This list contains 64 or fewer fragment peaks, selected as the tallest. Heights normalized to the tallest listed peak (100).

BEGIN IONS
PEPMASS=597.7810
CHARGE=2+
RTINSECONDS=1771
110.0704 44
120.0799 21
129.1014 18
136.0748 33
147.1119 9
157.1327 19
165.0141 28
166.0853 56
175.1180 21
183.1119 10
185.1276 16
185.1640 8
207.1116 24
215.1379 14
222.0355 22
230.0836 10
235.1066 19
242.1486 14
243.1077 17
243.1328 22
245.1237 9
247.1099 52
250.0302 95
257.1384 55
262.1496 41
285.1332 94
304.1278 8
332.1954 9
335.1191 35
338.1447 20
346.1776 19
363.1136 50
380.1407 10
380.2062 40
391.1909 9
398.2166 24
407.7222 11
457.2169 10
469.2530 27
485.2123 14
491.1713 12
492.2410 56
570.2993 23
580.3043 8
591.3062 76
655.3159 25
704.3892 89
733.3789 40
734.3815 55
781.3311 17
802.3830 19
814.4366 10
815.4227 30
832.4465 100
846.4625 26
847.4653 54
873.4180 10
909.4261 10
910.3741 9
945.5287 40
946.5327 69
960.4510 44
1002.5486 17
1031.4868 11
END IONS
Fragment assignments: 175.1180 [y_1 +R], 655.3159 [y_5], 802.3830 [y_6 +F], 873.4180 [y_7 +A], 960.4510 [y_8 +S], 1031.4868 [y_9 +A], 235.1066 [b_2 +YA], 304.1278 [b_3-H2O], 207.1116 [a_2], 120.0799 [imm(F)], 136.0748 [imm(Y)]
Candidate sequences:
  YASAFYGP[Oxidation]FR [outside chance, 35%]
Measured neutral mass: 1193.547 Da

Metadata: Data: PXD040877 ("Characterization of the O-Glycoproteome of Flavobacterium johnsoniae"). The sample was sourced from Flavobacterium johnsoniae UW101. Recorded for this sample: strain: UW101; material: soluble fraction; extract: SDS-PAGE gel bands, trypsin digest. Protease: trypsin. These spectra were measured on Orbitrap Fusion Lumos.